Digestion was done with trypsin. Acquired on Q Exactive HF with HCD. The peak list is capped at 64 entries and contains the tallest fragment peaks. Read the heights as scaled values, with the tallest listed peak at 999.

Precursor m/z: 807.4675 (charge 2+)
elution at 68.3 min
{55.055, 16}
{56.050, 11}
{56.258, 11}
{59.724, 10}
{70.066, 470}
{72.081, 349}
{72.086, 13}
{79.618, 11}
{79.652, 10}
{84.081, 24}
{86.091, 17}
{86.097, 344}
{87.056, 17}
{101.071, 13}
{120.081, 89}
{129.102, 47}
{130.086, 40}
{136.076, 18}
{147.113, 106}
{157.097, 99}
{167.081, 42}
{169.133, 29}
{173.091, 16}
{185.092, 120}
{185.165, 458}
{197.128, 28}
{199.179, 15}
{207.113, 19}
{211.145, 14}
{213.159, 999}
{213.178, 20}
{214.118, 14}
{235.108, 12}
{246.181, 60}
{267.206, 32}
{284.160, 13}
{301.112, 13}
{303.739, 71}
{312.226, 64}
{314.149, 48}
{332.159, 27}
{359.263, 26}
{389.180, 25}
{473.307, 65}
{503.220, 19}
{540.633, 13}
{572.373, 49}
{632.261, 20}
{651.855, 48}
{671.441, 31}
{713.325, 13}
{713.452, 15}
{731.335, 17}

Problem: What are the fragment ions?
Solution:
  147.11 y1 +K
  246.18 y2 +V
  359.26 y3 +L
  473.31 y4 +N
  572.37 y5 +V
  671.44 y6 +V
  651.86 y12++
  213.16 b2 +IV
  312.23 b3 +V
  129.10 y1-H2O
  130.09 y1-NH3
  185.17 a2
  157.10 PS-CO internal
  167.08 PS-H2O internal
  169.13 VP-CO internal
  185.09 PS internal
  197.13 VP internal
  207.11 SF-CO internal
  214.12 VN internal
  235.11 SF internal
  284.16 VPS internal
  301.11 GNE internal
  314.15 PSF-H2O internal
  332.16 PSF internal
  389.18 PSFG internal
  503.22 PSFGN internal
  632.26 PSFGNE internal
  70.07 imm P
  72.08 imm V
  84.08 imm K-NH3
  86.10 imm L/I
  87.06 imm N
  120.08 imm F

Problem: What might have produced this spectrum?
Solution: IVVPSFGNEVVNLVK (prob. 99%)

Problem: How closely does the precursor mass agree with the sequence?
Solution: The error is +1.0 ppm, given a calculated m/z of 807.4667.

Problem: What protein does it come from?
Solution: Glutamine ABC transporter permease (FTRO_0013720, A0A3F3GXG1), residues 140 to 154.

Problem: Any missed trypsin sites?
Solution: Missed cleavages: none.